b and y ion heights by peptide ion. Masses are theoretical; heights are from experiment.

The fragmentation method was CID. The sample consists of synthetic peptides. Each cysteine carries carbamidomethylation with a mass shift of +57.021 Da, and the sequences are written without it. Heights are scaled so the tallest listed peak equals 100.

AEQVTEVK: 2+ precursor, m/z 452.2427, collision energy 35
147.113 : 5 <y1>
201.087 : 42 <b2>
246.181 : 15 <y2>
329.146 : 21 <b3>
352.203 : 32 <y6^2>
375.224 : 13 <y3>
416.724 : 8 <y7^2>
428.214 : 15 <b4>
476.271 : 32 <y4>
529.262 : 5 <b5>
575.340 : 42 <y5>
658.304 : 6 <b6>
703.398 : 100 <y6>
757.373 : 12 <b7>

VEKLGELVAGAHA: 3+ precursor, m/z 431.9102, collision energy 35
178.090 : 1 <y4^2>
213.608 : 19 <y5^2>
227.114 : 43 <y2>
229.118 : 20 <b2>
235.652 : 3 <b4^2>
263.143 : 27 <y6^2>
264.163 : 2 <b5^2>
298.151 : 11 <y3>
319.685 : 8 <y7^2>
328.684 : 4 <b6^2>
355.172 : 94 <y4>
357.213 : 9 <b3>
384.206 : 2 <y8^2>
385.226 : 39 <b7^2>
412.717 : 14 <y9^2>
426.210 : 27 <y5>
434.761 : 4 <b8^2>
469.259 : 4 <y10^2>
470.297 : 29 <b4>
498.790 : 3 <b10^2>
525.278 : 56 <y6>
527.319 : 7 <b5>
533.306 : 100 <y11^2>
534.308 : 13 <b11^2>
597.828 : 33 <y12^2>
602.838 : 12 <b12^2>
638.362 : 7 <y7>
656.361 : 19 <b6>
769.445 : 57 <b7>
868.514 : 9 <b8>

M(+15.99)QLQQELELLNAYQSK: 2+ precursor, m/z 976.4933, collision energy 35
276.101 : 3 <b2>
362.203 : 11 <y3>
389.185 : 15 <b3>
517.244 : 9 <b4>
525.267 : 25 <y4>
596.304 : 29 <y5>
645.302 : 10 <b5>
710.347 : 100 <y6>
774.345 : 16 <b6>
823.431 : 67 <y7>
838.946 : 3 <y14^2>
887.429 : 20 <b7>
936.515 : 72 <y8>
1016.472 : 25 <b8>
1065.557 : 60 <y9>
1129.556 : 42 <b9>
1178.642 : 50 <y10>
1242.640 : 60 <b10>
1307.684 : 38 <y11>
1356.683 : 13 <b11>
1427.720 : 24 <b12>
1435.743 : 40 <y12>
1563.801 : 30 <y13>
1590.783 : 12 <b13>
1676.885 : 12 <y14>
1718.842 : 6 <b14>
1805.874 : 2 <b15>

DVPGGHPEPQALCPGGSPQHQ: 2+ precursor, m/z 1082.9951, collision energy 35
509.247 : 7 <y4>
563.257 : 11 <b6>
596.279 : 1 <y5>
653.300 : 1 <y6>
710.322 : 3 <y7>
789.353 : 17 <b8>
801.870 : 4 <y15^2>
807.374 : 32 <y8>
870.400 : 4 <y16^2>
886.405 : 2 <b9>
898.910 : 4 <y17^2>
927.421 : 3 <y18^2>
967.405 : 23 <y9>
975.947 : 100 <y19^2>
1009.961 : 22 <b20^2>
1014.464 : 5 <b10>
1025.482 : 52 <y20^2>
1151.526 : 6 <y11>
1198.585 : 14 <b12>
1279.585 : 1 <y12>
1358.616 : 22 <b13>
1376.638 : 23 <y13>
1505.680 : 1 <y14>
1512.690 : 1 <b15>
1569.711 : 2 <b16>
1602.733 : 36 <y15>
1656.744 : 8 <b17>
1881.855 : 3 <b19>

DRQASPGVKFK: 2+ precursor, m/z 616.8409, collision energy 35
272.135 : 4 <b2>
294.181 : 22 <y2>
328.162 : 1 <b6^2>
356.672 : 1 <b7^2>
400.194 : 3 <b3>
422.276 : 9 <y3>
470.254 : 5 <b9^2>
471.231 : 6 <b4>
521.345 : 4 <y4>
543.788 : 56 <b10^2>
558.263 : 33 <b5>
559.327 : 100 <y10^2>
578.366 : 3 <y5>
675.419 : 15 <y6>
712.337 : 9 <b7>
762.451 : 4 <y7>
811.406 : 65 <b8>
833.488 : 5 <y8>
939.501 : 56 <b9>
961.547 : 4 <y9>
1086.569 : 10 <b10>

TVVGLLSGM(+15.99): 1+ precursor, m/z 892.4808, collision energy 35
310.107 : 8 <y3>
357.213 : 1 <b4>
423.191 : 26 <y4>
470.297 : 12 <b5>
536.275 : 12 <y5>
583.381 : 51 <b6>
593.296 : 57 <y6>
670.413 : 30 <b7>
692.365 : 100 <y7>
727.435 : 26 <b8>
791.433 : 3 <y8>

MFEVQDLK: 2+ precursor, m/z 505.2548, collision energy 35
147.113 : 2 <y1>
252.145 : 6 <y4^2>
260.197 : 15 <y2>
279.116 : 33 <b2>
375.224 : 7 <y3>
408.159 : 18 <b3>
439.735 : 8 <y7^2>
602.351 : 26 <y5>
635.286 : 4 <b5>
731.393 : 100 <y6>
750.313 : 12 <b6>
863.397 : 3 <b7>
878.462 : 28 <y7>

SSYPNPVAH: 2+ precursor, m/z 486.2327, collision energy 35
156.077 : 1 <y1>
175.071 : 3 <b2>
317.669 : 11 <y6^2>
338.135 : 9 <b3>
399.201 : 73 <y7^2>
423.235 : 5 <y4>
435.187 : 1 <b4>
442.717 : 1 <y8^2>
537.278 : 3 <y5>
549.230 : 2 <b5>
634.331 : 100 <y6>
797.394 : 11 <y7>

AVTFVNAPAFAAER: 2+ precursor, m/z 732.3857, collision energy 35
272.160 : 2 <b3>
304.162 : 2 <y2>
375.199 : 5 <y3>
419.229 : 10 <b4>
446.236 : 8 <y4>
473.741 : 2 <y9^2>
518.297 : 17 <b5>
523.275 : 3 <y10^2>
593.304 : 5 <y5>
596.809 : 10 <y11^2>
632.340 : 8 <b6>
647.333 : 31 <y12^2>
664.341 : 1 <y6>
703.377 : 28 <b7>
761.394 : 100 <y7>
832.431 : 31 <y8>
871.467 : 2 <b9>
946.474 : 78 <y9>
1018.536 : 5 <b10>
1045.542 : 24 <y10>
1089.573 : 3 <b11>
1160.610 : 2 <b12>
1192.611 : 5 <y11>
1289.652 : 2 <b13>
1293.659 : 2 <y12>

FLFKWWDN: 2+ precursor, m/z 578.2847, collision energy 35
248.088 : 7 <y2>
261.160 : 36 <b2>
408.228 : 7 <b3>
434.167 : 6 <y3>
448.208 : 4 <y6^2>
454.745 : 2 <b6^2>
504.751 : 4 <y7^2>
512.258 : 30 <b7^2>
536.323 : 7 <b4>
620.246 : 9 <y4>
722.402 : 4 <b5>
748.341 : 16 <y5>
895.410 : 100 <y6>
908.482 : 16 <b6>
1008.494 : 2 <y7>
1023.509 : 21 <b7>

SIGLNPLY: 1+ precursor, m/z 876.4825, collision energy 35
258.145 : 2 <b3>
295.165 : 5 <y2>
371.229 : 7 <b4>
392.218 : 100 <y3>
485.272 : 90 <b5>
506.261 : 64 <y4>
582.325 : 13 <b6>
619.345 : 2 <y5>
676.366 : 31 <y6>
695.409 : 71 <b7>
789.451 : 2 <y7>

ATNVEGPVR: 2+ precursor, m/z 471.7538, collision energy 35
173.092 : 5 <b2>
175.119 : 4 <y1>
214.634 : 4 <y4^2>
287.135 : 10 <b3>
371.240 : 12 <y3>
386.203 : 65 <b4>
428.262 : 62 <y4>
436.235 : 7 <y8^2>
515.246 : 29 <b5>
557.304 : 100 <y5>
572.267 : 5 <b6>
656.373 : 17 <y6>
768.389 : 5 <b8>
770.416 : 25 <y7>

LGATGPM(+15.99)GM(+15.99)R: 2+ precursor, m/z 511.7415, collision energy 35
171.113 : 11 <b2>
175.119 : 2 <y1>
242.150 : 11 <b3>
312.136 : 9 <y5^2>
340.646 : 14 <y6^2>
343.198 : 18 <b4>
379.176 : 14 <y3>
391.170 : 68 <y7^2>
400.219 : 12 <b5>
426.689 : 32 <y8^2>
455.199 : 14 <y9^2>
526.211 : 2 <y4>
623.264 : 60 <y5>
644.307 : 4 <b7>
680.285 : 100 <y6>
781.333 : 28 <y7>
852.370 : 5 <y8>
909.392 : 9 <y9>

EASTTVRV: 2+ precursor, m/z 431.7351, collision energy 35
201.087 : 6 <b2>
274.187 : 100 <y2>
288.119 : 5 <b3>
331.695 : 17 <y6^2>
373.256 : 70 <y3>
389.167 : 2 <b4>
474.303 : 68 <y4>
490.214 : 2 <b5>
575.351 : 14 <y5>
662.383 : 23 <y6>
733.420 : 2 <y7>
745.384 : 2 <b7>